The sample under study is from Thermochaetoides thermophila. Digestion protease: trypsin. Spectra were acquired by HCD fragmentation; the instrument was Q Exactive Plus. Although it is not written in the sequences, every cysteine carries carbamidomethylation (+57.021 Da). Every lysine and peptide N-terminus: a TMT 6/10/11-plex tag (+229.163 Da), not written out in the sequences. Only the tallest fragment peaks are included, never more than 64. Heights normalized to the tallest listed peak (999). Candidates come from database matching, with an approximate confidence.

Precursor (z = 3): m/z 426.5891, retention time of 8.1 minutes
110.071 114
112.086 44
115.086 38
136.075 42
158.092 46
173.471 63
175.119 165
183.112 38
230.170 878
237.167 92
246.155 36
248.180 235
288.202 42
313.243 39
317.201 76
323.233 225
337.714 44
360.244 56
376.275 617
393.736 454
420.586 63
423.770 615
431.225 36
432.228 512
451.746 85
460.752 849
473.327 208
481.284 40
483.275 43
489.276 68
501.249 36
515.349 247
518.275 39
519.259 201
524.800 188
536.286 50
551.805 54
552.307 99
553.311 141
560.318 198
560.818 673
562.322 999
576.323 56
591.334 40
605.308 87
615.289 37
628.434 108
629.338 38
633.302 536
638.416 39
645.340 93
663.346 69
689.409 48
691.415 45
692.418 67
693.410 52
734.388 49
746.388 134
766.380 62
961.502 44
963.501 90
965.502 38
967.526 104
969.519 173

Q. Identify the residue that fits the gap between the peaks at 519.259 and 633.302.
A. Measured gap 114.043 versus residue mass 114.043: a match to asparagine (N).

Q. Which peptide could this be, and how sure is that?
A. SN(+0.98)SNLRK
Confidence: 0.99

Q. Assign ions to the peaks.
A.
112.086 imm R-17
230.170 tag ion
317.201 b1
323.233 y3^2
376.275 y1
420.586 p-18^3
423.770 y5^2
432.228 b2
451.746 b6^2
481.284 y6^2
501.249 b3-18
515.349 y2-17
519.259 b3
605.308 a4
615.289 b4-18
628.434 y3-17
633.302 b4
746.388 b5